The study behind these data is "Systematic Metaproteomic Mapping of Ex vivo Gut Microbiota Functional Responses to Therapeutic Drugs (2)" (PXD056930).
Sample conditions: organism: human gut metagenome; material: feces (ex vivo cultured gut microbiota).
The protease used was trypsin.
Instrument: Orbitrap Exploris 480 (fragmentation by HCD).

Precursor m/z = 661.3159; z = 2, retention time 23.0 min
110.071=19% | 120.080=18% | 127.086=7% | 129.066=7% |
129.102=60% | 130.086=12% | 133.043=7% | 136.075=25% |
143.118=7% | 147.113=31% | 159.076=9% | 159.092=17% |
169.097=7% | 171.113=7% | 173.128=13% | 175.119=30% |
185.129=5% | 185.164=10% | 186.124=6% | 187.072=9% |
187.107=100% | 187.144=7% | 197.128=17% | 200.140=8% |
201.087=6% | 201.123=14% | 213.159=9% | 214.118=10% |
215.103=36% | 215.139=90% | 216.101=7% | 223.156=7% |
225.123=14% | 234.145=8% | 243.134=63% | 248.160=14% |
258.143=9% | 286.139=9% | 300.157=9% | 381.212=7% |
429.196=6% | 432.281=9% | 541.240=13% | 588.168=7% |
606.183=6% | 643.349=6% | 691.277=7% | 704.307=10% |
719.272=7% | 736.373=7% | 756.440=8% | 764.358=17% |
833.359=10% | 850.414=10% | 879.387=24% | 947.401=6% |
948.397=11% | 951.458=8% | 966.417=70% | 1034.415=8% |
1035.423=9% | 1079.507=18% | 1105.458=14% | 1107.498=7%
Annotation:
* 147.113 = y1 +K
* 248.160 = y2 +T
* 432.281 = y4 +AI
* 764.358 = y7 +GC[+57.0215]D
* 879.387 = y8 +N[+0.9840]
* 966.417 = y9 +S
* 1079.507 = y10 +I
* 243.134 = b2 +EL
* 129.102 = y1-H2O
* 130.086 = y1-NH3
* 225.123 = b2-H2O
* 215.139 = a2
* 300.157 = DAI internal
* 133.043 = imm. C(cam)
Best hit: ELISN[+0.9840]GC[+57.0215]DAITK - 99%
Elemental formula: C54H92N14O22S | Mass error: -4.4 ppm | Matched intensity: 42% | Bonds covered: 7 of 11 | Order not fixed by the main ion series: E1-L2, G6-D8, A9-I10